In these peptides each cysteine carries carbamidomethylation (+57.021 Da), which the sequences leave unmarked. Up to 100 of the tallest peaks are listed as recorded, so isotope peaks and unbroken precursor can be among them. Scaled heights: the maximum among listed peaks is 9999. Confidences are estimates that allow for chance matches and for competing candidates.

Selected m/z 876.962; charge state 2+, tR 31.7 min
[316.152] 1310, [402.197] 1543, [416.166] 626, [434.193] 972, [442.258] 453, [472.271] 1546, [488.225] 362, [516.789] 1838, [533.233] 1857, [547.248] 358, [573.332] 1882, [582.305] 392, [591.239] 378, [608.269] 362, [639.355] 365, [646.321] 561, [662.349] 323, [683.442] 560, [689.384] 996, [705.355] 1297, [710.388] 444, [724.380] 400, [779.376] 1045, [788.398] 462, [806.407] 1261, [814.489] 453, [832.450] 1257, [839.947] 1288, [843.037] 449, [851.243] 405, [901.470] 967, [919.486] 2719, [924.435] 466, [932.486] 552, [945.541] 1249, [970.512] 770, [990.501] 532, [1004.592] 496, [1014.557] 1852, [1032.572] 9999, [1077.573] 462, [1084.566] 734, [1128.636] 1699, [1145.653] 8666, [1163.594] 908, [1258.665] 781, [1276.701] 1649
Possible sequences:
* TVDFKNTLLIMTSNVG (0.99)
Modifications: none | Molecular formula: C77H129N19O25S | Theoretical neutral mass: 1751.9128 Da | Intensity explained: 66% | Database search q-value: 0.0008 | Specificity: one end was not made by the enzyme | Residues the ladder does not order: T1-D3, F4-N6, S13-G16
Ions assigned: b9 = 1032.57 | b10 = 1145.65 | b8 = 919.49 | b10++ = 573.33 | b9-H2O = 1014.56 | b9++ = 516.79 | b10-NH3 = 1128.64 | b11 = 1276.70 | internal TSNV = 402.20 | b3 = 316.15 | b6 = 705.36 | b7 = 806.41 | b12++ = 689.38 | b8-H2O = 901.47 | b7-H2O = 788.40 | y13-H2O++ = 710.39 | b13-NH3++ = 724.38 | y6-NH3 = 591.24 | y6 = 608.27

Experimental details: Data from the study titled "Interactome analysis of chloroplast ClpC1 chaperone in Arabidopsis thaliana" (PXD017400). The sample is from Arabidopsis thaliana. Experimental condition: material: rosette leaf, StrepTactin affinity eluate. Digestion was done with trypsin. MS used: Q Exactive.